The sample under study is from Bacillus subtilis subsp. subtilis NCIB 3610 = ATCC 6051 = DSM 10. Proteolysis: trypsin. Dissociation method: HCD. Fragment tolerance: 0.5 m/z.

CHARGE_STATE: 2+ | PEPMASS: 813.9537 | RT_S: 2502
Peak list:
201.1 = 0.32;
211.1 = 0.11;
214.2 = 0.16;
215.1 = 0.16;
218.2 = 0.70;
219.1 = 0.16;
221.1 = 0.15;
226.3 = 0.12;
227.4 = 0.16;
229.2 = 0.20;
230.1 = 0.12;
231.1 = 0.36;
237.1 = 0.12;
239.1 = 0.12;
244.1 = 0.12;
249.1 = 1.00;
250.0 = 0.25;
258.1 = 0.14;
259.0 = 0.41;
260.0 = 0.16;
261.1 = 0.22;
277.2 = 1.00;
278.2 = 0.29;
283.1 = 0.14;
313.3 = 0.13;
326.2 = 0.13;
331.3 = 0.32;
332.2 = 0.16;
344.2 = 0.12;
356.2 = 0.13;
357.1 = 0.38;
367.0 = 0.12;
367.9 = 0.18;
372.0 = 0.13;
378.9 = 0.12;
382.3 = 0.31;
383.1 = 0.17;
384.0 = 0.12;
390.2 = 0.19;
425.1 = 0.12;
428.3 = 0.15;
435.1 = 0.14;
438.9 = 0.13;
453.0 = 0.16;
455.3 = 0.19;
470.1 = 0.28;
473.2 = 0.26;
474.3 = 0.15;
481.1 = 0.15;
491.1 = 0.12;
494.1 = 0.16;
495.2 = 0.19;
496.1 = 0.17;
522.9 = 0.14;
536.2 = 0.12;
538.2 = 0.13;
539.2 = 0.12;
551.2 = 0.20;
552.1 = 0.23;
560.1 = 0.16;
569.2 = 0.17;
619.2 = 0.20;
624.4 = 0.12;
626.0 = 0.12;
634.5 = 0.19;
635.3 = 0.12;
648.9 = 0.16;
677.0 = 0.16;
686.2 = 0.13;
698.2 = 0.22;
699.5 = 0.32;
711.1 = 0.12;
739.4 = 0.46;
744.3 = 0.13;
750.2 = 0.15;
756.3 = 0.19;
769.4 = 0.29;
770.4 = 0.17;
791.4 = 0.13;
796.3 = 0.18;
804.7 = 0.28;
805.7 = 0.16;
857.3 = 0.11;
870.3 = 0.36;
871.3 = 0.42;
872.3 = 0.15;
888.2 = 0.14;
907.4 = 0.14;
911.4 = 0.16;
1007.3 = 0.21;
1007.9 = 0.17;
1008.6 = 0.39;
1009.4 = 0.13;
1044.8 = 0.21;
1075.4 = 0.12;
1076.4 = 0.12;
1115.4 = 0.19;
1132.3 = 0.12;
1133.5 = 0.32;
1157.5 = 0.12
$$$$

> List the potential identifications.
DIQLLRPPTGQFNK
Conf.: 99%

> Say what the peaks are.
201.1 -> a2; 211.1 -> b2-H2O; 229.2 -> b2; 244.1 -> y2-NH3; 261.1 -> y2; 357.1 -> b3; 390.2 -> y3-H2O; 453.0 -> b4-NH3; 470.1 -> b4; 522.9 -> y9^2+; 536.2 -> y4; 739.4 -> b6; 791.4 -> y7; 888.2 -> y8; 1157.5 -> y10

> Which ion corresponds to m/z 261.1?
The annotation at m/z 261.1 is y2, which stands for the last 2 residues (NK), charge 1+.